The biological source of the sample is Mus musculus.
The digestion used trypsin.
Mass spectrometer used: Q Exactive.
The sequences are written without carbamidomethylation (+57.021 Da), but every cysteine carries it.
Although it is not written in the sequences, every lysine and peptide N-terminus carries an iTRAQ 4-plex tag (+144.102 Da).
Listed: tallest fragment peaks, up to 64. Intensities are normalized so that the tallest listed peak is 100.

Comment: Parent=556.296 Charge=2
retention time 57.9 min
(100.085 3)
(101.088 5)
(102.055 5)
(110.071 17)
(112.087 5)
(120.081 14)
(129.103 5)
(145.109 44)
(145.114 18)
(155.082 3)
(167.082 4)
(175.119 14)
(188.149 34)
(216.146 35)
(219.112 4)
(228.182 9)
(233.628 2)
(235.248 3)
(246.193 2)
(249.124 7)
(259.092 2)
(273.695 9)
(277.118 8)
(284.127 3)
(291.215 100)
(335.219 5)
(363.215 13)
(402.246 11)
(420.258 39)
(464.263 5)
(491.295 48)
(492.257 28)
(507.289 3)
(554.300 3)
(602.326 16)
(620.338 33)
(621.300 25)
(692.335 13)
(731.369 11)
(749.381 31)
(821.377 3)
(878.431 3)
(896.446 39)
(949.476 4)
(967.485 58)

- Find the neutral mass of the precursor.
  1110.577 Da. Working: subtract the proton mass 1.00728 from the m/z, then multiply by 2.

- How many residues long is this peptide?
  A total of 7 residues.

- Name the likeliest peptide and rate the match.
  1. AFEEAEK	99%

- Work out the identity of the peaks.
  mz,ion
102.055,imm E
120.081,imm F
145.109,whole tag
188.149,a1
216.146,b1
249.124,int(FE-CO)
259.092,int(EE)
277.118,int(FE)
291.215,y1
335.219,a2
363.215,b2
402.246,y2-H2O
420.258,y2
464.263,a3
491.295,y3
492.257,b3
602.326,y4-H2O
620.338,y4
621.300,b4
692.335,b5
731.369,y5-H2O
749.381,y5
821.377,b6
878.431,y6-H2O
896.446,y6

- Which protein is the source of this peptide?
  Transitional endoplasmic reticulum ATPase (Vcp, Q01853), residues 289 to 295.

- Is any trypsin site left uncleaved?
  No.

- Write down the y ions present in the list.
  y1, y2, y3, y4, y5 and y6.